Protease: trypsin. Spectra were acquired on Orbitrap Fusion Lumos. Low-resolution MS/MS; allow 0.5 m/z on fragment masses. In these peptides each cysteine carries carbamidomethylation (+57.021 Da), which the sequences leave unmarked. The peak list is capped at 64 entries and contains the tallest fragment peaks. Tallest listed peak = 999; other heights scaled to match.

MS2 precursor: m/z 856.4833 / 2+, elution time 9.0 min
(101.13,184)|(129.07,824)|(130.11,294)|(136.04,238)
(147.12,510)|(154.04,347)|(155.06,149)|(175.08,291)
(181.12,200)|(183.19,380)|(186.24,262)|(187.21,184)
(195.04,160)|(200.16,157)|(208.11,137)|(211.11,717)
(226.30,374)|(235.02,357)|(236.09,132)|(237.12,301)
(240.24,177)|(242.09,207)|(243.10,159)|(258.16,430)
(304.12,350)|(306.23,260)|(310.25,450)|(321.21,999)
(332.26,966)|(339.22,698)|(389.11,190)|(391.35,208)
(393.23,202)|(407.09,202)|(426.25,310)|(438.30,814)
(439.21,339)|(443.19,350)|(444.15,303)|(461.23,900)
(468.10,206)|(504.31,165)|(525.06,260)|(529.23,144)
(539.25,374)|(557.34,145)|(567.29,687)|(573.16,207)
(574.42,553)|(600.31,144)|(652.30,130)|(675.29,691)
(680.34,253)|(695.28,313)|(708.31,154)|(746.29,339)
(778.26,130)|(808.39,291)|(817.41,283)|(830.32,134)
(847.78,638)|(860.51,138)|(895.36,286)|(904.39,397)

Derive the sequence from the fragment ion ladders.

Precursor at m/z 856.4833 and 2+, hence neutral mass 1710.952 Da.

Stepping through the y ions from the C-terminus, beginning from water plus a proton (19.018):
y1 147.12: +128.10 = K/Q
y3 332.26: +185.14 = maybe A + N, or G + K/Q; order not shown
y4 461.23: +128.97 = E
y5 574.42: +113.19 = L/I
y6 675.29: +100.87 = T
y7 746.29: +71.00 = A
y8 817.41: +71.12 = A
y9 904.39: +86.98 = S
Delta mass, final y ion to intact peptide (MH+): 807.57 = an unread stretch

From a start of one proton (1.007), the b ions read from the N-terminal end:
b2 226.30: +225.29 = maybe K/Q + P; order not shown
b3 339.22: +112.92 = L/I
b4 438.30: +99.08 = V
b5 567.29: +128.99 = E
b6 695.28: +127.99 = K/Q
b7 808.39: +113.11 = L/I
b8 895.36: +86.97 = S

Partial sequence: [gap 225.29]LVE(K/Q)LSAATLE[gap 185.14](K/Q). I and L are not distinguished.

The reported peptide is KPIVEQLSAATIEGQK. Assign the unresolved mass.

KP accounts for the 225.29 gap (calc. 225.148).
GQ accounts for the 185.14 gap (calc. 185.080).
Peptide mass: 1710.952 Da (calculated).

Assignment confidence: 0.99
Assigned peaks: y1 (147.12), y3 (332.26), y4 (461.23), y5 (574.42), y6 (675.29), y7 (746.29), y8 (817.41), y9 (904.39), b2 (226.30), b3 (339.22), b4 (438.30), b5 (567.29), b6 (695.28), b7 (808.39), b8 (895.36), y1-H2O (129.07), y5-NH3 (557.34), b2-H2O (208.11), b3-H2O (321.21), a1 (101.13), parent-H2O++ (847.78)